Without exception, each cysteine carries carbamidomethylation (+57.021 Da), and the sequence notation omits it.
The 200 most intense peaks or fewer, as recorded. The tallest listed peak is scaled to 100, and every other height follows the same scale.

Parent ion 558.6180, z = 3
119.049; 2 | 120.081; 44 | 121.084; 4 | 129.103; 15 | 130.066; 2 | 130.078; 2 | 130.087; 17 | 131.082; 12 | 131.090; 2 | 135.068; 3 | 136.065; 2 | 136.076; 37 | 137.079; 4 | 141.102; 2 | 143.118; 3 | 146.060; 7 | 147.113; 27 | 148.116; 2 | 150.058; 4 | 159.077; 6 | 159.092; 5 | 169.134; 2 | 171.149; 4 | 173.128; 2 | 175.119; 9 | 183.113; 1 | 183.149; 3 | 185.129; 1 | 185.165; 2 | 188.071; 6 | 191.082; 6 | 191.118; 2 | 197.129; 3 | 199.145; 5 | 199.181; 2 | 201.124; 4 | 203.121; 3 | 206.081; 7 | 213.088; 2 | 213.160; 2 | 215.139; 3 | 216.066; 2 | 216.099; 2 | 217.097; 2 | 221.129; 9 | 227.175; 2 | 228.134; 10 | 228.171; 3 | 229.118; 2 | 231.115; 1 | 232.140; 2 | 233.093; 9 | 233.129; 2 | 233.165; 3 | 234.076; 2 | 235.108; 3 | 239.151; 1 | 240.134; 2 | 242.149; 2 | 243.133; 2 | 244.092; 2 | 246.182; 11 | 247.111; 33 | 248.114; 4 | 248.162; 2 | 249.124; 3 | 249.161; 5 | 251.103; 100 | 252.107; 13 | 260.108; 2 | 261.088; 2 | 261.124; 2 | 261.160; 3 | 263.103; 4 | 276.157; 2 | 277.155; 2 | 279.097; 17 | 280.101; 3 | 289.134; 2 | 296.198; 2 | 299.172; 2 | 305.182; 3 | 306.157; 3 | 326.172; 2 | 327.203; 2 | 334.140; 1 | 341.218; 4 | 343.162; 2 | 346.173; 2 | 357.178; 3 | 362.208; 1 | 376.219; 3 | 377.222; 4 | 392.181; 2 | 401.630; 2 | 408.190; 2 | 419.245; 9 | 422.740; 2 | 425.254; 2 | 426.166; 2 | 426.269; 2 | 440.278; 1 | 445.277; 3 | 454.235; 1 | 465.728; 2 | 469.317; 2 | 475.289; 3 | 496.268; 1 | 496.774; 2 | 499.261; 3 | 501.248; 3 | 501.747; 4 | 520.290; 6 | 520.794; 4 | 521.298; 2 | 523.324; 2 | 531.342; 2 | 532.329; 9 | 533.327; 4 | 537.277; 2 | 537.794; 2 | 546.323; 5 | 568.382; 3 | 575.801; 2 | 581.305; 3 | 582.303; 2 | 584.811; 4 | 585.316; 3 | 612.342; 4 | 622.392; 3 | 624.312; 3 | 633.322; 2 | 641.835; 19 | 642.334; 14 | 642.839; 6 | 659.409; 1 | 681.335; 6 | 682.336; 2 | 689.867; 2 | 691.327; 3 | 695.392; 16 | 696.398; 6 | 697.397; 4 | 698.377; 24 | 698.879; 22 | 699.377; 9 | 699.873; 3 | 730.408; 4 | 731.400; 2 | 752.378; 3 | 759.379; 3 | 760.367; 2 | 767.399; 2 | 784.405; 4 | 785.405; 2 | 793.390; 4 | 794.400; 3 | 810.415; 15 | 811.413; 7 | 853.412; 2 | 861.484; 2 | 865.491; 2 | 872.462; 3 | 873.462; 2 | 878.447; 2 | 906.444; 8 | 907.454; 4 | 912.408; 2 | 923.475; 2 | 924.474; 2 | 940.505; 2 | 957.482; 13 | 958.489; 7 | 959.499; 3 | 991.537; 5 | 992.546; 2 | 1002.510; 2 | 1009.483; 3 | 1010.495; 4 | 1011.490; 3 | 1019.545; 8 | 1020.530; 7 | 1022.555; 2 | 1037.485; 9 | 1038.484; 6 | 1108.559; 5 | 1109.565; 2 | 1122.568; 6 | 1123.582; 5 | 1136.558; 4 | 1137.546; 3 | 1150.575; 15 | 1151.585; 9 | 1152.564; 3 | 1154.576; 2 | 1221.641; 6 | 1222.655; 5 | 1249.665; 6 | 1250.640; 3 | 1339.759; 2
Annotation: a2 251.103, Imm-F 120.081, Imm-Y 136.076, y1 147.113, y11(2+) 698.377, y11(2+) iso1 698.879, y10(2+) 641.835, b2 279.097, y1-17 130.087, y1-18 129.103, y10(2+) iso1 642.334, a2 iso1 252.107, y2 246.182, int. LN 228.134, y11(2+) iso2 699.377, y8(2+) 520.290, y10(2+) iso2 642.839, int. YL-28 249.161, y8(2+) iso1 520.794, y3 377.222, y9(2+) 584.811, int. EV-28 201.124, Imm-F iso1 121.084, y6 784.405, Imm-Y iso1 137.079, int. NEVR 499.261, y11(2+) iso3 699.873, y2-18 228.171, int. LNE 357.178, b2 iso1 280.101, int. MV-28 203.121, y9(2+) iso1 585.316, y7 940.505, b2-18 261.088, int. PYF 408.190, y7-17 923.475, y6 iso1 785.405, int. NEV 343.162, y8-17 1022.555, int. NE 244.092, int. NE-28 216.099, y1-17 iso1 131.090, y8(2+) iso2 521.298, y10-17(2+) 633.322, int. EV 229.118, int. PY-28 233.129, b3 392.181, int. PY 261.124, y11-17(2+) 689.867, y7-17 iso1 924.474, int. YL 277.155, y1 iso1 148.116, int. MV 231.115
Sequence: DYLNEVRPYFMVK
ID confidence: 0.99
Calculated mass: 1672.8283 Da; Share of listed intensity explained: 46%; Bond coverage: 9 of 12; Observed mass: 1672.832 Da

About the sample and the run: enzyme=trypsin. Frag. method: HCD.